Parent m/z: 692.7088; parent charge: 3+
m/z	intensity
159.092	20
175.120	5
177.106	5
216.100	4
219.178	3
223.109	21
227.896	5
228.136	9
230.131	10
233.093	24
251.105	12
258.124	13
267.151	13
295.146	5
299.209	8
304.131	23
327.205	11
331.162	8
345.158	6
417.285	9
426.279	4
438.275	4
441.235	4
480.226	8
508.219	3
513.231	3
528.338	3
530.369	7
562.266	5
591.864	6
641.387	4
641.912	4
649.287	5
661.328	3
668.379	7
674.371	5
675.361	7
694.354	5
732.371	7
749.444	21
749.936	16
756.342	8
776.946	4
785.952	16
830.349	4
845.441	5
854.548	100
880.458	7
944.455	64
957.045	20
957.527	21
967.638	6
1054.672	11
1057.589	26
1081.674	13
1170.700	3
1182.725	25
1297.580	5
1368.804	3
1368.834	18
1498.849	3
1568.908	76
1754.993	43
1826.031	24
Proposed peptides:
1) YSAWAESVTNLPQVIK[Methyl]QK [leaning, 80%]
2) YSAWAESVTNLPQVIKQK[Methyl] [doubtful, 5%]
Too few site-determining ions to place the modification firmly.
Protein: Complement component C7 (C7, P10643) | Protein positions: 403-420 | Organism: Homo sapiens
Fragment matches under the best match:
159.092	20	W immonium
175.120	5	n/a
177.106	5	n/a
216.100	4	internal-TN
219.178	3	n/a
223.109	21	a2
227.896	5	n/a
228.136	9	internal-NL
230.131	10	internal-AW-CO
233.093	24	b2-H2O
251.105	12	b2
258.124	13	internal-AW
267.151	13	n/a
295.146	5	n/a
299.209	8	n/a
304.131	23	b3-H2O
327.205	11	n/a
331.162	8	n/a
345.158	6	internal-SAW
417.285	9	y3
426.279	4	n/a
438.275	4	internal-LPQV
441.235	4	n/a
480.226	8	a4
508.219	3	b4
513.231	3	n/a
528.338	3	n/a
530.369	7	y4
562.266	5	n/a
591.864	6	y10++
641.387	4	n/a
641.912	4	n/a
649.287	5	n/a
661.328	3	n/a
668.379	7	n/a
674.371	5	n/a
675.361	7	n/a
694.354	5	n/a
732.371	7	n/a
749.444	21	y13++
749.936	16	n/a
756.342	8	n/a
776.946	4	n/a
785.952	16	n/a
830.349	4	n/a
845.441	5	n/a
854.548	100	y7
880.458	7	n/a
944.455	64	n/a
957.045	20	y17++
957.527	21	n/a
967.638	6	y8
1054.672	11	n/a
1057.589	26	n/a
1081.674	13	y9
1170.700	3	n/a
1182.725	25	y10
1297.580	5	n/a
1368.804	3	n/a
1368.834	18	y12
1498.849	3	n/a
1568.908	76	y14
1754.993	43	y15
1826.031	24	y16

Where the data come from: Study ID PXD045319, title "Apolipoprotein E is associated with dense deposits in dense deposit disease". Species: Homo sapiens. Experimental condition: material: laser-microdissected glomeruli (FFPE kidney biopsy); clinical group: dense deposit disease. enzyme=trypsin.